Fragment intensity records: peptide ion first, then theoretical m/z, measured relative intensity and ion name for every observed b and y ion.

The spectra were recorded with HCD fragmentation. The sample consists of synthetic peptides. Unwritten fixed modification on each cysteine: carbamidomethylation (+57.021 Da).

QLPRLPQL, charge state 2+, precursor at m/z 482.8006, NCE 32
	132.102	0.08 "y1"
	242.150	0.07 "b2"
	260.160	0.02 "y2"
	357.213	0.05 "y3"
	417.253	0.02 "b7++"
	470.297	0.02 "y4"
	495.304	0.03 "b4"
	608.388	0.02 "b5"
	705.441	0.03 "b6"
	723.451	1.00 "y6"
	833.499	0.03 "b7"
	836.535	0.02 "y7"

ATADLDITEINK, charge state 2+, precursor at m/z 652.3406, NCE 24
	147.113	0.05 "y1"
	173.092	0.42 "b2"
	244.129	0.04 "b3"
	261.156	0.22 "y2"
	359.156	0.32 "b4"
	374.240	0.12 "y3"
	472.240	0.21 "b5"
	473.266	0.05 "y8++"
	503.282	0.17 "y4"
	530.780	0.01 "y9++"
	566.298	0.14 "y10++"
	587.267	0.17 "b6"
	604.330	0.49 "y5"
	616.822	0.14 "y11++"
	700.351	0.10 "b7"
	717.414	0.33 "y6"
	801.399	0.05 "b8"
	832.441	1.00 "y7"
	930.441	0.04 "b9"
	945.525	0.41 "y8"
	1043.526	0.05 "b10"
	1060.552	0.55 "y9"
	1131.589	0.75 "y10"
	1157.568	0.02 "b11"
	1232.637	0.02 "y11"

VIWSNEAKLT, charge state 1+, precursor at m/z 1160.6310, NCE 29
	213.160	0.06 "b2"
	361.245	0.14 "y3"
	399.239	0.11 "b3"
	432.282	0.10 "y4"
	486.271	0.09 "b4"
	561.324	0.06 "y5"
	600.314	0.06 "b5"
	675.367	0.08 "y6"
	729.357	0.38 "b6"
	762.399	0.13 "y7"
	800.394	0.29 "b7"
	928.489	0.19 "b8"
	948.479	0.21 "y8"
	1041.573	1.00 "b9"
	1061.563	0.02 "y9"

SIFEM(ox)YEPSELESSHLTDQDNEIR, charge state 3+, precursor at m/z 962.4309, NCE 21
	201.123	0.17 "b2"
	348.192	0.10 "b3"
	477.234	0.10 "b4"
	531.289	0.02 "y4"
	624.270	0.10 "b5"
	707.831	0.02 "y12++"
	772.353	0.02 "y13++"
	774.374	0.02 "y6"
	787.333	0.07 "b6"
	828.895	0.05 "y14++"
	916.376	0.14 "b7"
	985.458	1.00 "y17++"
	990.449	0.05 "y8"
	1049.980	0.36 "y18++"
	1131.511	0.40 "y19++"
	1205.029	0.29 "y20++"
	1269.550	0.21 "y21++"
	1343.085	0.14 "y22++"

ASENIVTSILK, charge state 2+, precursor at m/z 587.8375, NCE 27
	147.113	0.08 "y1"
	159.076	0.13 "b2"
	260.197	0.08 "y2"
	288.119	0.03 "b3"
	373.281	0.03 "y3"
	402.162	0.14 "b4"
	444.282	0.01 "y8++"
	460.313	0.12 "y4"
	508.803	0.04 "y9++"
	515.246	0.18 "b5"
	552.319	0.05 "y10++"
	561.361	0.40 "y5"
	614.314	0.03 "b6"
	660.429	1.00 "y6"
	773.513	0.21 "y7"
	887.556	0.34 "y8"
	1016.599	0.15 "y9"
	1103.631	0.03 "y10"

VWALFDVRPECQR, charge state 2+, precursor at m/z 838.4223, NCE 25
	175.119	0.05 "y1"
	286.155	0.06 "b2"
	303.178	0.02 "y2"
	357.192	0.07 "b3"
	463.208	0.09 "y3"
	470.276	0.04 "b4"
	472.740	1.00 "y7++"
	530.254	0.02 "y8++"
	689.304	0.10 "y5"
	695.848	0.03 "y11++"
	732.372	0.13 "b6"
	831.440	0.03 "b7"
	944.473	0.16 "y7"
	987.541	0.04 "b8"
	1213.636	0.08 "b10"
	1373.667	0.03 "b11"
	1501.726	0.04 "b12"

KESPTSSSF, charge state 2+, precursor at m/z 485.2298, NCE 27
	166.086	1.00 "y1"
	253.118	0.56 "y2"
	258.145	0.08 "b2"
	272.142	0.04 "b5++"
	340.150	0.06 "y3"
	345.177	0.19 "b3"
	427.182	0.03 "y4"
	528.230	0.03 "y5"
	543.277	0.18 "b5"
	625.283	0.17 "y6"
	630.309	0.25 "b6"
	712.315	0.04 "y7"
	717.341	0.48 "b7"
	804.373	0.76 "b8"

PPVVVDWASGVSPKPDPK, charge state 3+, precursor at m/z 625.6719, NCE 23
	244.166	0.60 "y2"
	607.345	0.01 "b6"
	681.393	0.01 "y6"
	816.425	1.00 "b16++"

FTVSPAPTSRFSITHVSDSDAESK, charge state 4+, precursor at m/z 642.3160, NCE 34
	147.113	0.32 "y1"
	234.145	0.68 "y2"
	249.123	0.71 "b2"
	363.187	0.11 "y3"
	434.225	0.34 "y4"
	435.224	0.11 "b4"
	537.739	0.22 "y10++"
	549.251	0.08 "y5"
	588.262	0.11 "y11++"
	636.284	0.27 "y6"
	655.317	0.50 "y18+++"
	673.337	0.08 "b19+++"
	678.996	0.12 "y19+++"
	711.347	0.62 "y20+++"
	711.680	0.77 "b20+++"
	740.357	0.56 "y21+++"
	751.310	0.16 "y7"
	773.380	0.14 "y22+++"
	838.342	1.00 "y8"
	883.421	0.06 "y16++"
	933.945	0.08 "y17++"
	937.411	0.47 "y9"
	982.471	0.73 "y18++"
	1017.990	0.25 "y19++"
	1044.547	0.10 "b10"
	1066.516	0.32 "y20++"
	1067.016	0.29 "b20++"
	1074.470	0.13 "y10"
	1110.032	0.05 "y21++"
	1175.517	0.07 "y11"

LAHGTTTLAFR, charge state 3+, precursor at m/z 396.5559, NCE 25
	175.119	0.09 "y1"
	185.128	0.03 "b2"
	197.116	0.03 "y3++"
	253.658	0.06 "y4++"
	304.182	0.02 "y5++"
	322.187	0.30 "y2"
	393.224	1.00 "y3"
	480.257	0.04 "b5"
	502.270	0.01 "y9++"
	506.309	0.46 "y4"
	581.304	0.07 "b6"
	607.356	0.08 "y5"
	682.352	0.14 "b7"
	795.436	0.02 "b8"